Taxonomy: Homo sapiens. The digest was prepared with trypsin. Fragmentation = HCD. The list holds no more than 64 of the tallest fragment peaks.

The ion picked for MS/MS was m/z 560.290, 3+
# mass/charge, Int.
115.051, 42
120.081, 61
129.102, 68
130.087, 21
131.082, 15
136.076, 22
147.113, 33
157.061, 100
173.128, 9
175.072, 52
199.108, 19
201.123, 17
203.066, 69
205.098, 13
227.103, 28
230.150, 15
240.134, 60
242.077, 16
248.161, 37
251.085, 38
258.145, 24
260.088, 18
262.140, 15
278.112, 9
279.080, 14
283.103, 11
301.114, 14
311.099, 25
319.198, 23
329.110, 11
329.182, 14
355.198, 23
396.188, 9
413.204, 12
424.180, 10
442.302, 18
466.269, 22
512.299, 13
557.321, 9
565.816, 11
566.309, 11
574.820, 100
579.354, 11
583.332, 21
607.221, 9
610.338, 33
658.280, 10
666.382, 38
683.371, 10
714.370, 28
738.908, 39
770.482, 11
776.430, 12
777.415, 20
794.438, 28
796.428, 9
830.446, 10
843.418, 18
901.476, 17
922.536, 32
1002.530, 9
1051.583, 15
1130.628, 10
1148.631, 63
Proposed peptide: SDGSLAPEKQSLFATK (near certain, 99%)
Modifications: none | Intensity explained: 67% | Species: Homo sapiens
Matched peaks: y1 = 147.113 | y2 = 248.161 | y3 = 319.198 | y4 = 466.269 | y5 = 579.354 | y6 = 666.382 | y7 = 794.438 | y8 = 922.536 | y9 = 1051.583 | y10 = 1148.631 | y10^2 = 574.820 | y11^2 = 610.338 | y14^2 = 738.908 | y15^2 = 796.428 | b2 = 203.066 | b3 = 260.088 | y1-H2O = 129.102 | y1-NH3 = 130.087 | y2-H2O = 230.150 | y7-H2O = 776.430 | y7-NH3 = 777.415 | y10-H2O = 1130.628 | y10-H2O^2 = 565.816 | y10-NH3^2 = 566.309 | b3-H2O = 242.077 | b4-H2O = 329.110 | a2 = 175.072 | internal SL-CO = 173.128 | internal PE-CO = 199.108 | internal SL = 201.123 | internal PE = 227.103 | internal EK-H2O = 240.134 | internal EK = 258.145 | internal QSL = 329.182 | internal PEK = 355.198 | internal PEKQSL = 683.371 | imm F = 120.081